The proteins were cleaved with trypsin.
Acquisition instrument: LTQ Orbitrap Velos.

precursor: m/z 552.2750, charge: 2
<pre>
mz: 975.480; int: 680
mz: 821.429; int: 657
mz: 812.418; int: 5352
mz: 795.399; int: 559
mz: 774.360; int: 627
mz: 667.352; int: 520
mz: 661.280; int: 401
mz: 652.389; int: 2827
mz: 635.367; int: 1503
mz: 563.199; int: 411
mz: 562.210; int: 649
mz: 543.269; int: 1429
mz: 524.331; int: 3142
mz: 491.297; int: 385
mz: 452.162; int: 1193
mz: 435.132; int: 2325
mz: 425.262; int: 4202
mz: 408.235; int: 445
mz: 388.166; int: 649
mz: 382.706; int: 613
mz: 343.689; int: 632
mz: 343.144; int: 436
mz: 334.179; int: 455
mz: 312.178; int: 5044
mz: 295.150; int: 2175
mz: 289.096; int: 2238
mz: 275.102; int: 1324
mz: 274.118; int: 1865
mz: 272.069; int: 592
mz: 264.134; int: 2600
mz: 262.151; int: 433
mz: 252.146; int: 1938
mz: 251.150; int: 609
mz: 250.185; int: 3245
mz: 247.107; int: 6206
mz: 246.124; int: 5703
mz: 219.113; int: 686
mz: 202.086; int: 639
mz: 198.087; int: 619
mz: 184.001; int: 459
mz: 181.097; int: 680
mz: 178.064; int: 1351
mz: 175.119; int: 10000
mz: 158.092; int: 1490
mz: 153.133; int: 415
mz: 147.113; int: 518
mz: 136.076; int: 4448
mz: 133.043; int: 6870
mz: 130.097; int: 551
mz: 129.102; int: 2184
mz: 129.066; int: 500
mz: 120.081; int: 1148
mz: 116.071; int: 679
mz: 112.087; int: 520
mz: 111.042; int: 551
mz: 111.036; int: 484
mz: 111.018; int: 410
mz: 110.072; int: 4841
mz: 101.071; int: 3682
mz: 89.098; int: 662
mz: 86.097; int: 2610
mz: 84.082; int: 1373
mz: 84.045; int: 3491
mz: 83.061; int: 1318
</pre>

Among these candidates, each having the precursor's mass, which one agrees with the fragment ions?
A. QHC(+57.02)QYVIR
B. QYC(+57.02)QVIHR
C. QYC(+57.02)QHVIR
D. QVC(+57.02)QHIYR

Answer: B (QYC(+57.02)QVIHR). In terms of matched b and y ions, the counts are 2 for A, 8 for B, 6 for C and 3 for D.

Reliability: high
Peak assignments: 175.119 (y1); 312.178 (y2); 425.262 (y3); 524.331 (y4); 652.389 (y5); 812.418 (y6); 975.480 (y7); 452.162 (b3); 158.092 (y1-NH3); 295.150 (y2-NH3); 408.235 (y3-NH3); 635.367 (y5-NH3); 795.399 (y6-NH3); 274.118 (b2-H2O); 275.102 (b2-NH3); 435.132 (b3-NH3); 562.210 (b4-H2O); 661.280 (b5-H2O); 774.360 (b6-H2O); 101.071 (a1); 264.134 (a2); 543.269 (precursor-H2O^2); 251.150 (int IH); 289.096 (int C(+57.02)Q); 388.166 (int C(+57.02)QV); 84.045 (Q-NH3 immonium); 86.097 (L/I immonium); 110.072 (H immonium); 112.087 (R-NH3 immonium); 133.043 (C(cam) immonium); 136.076 (Y immonium)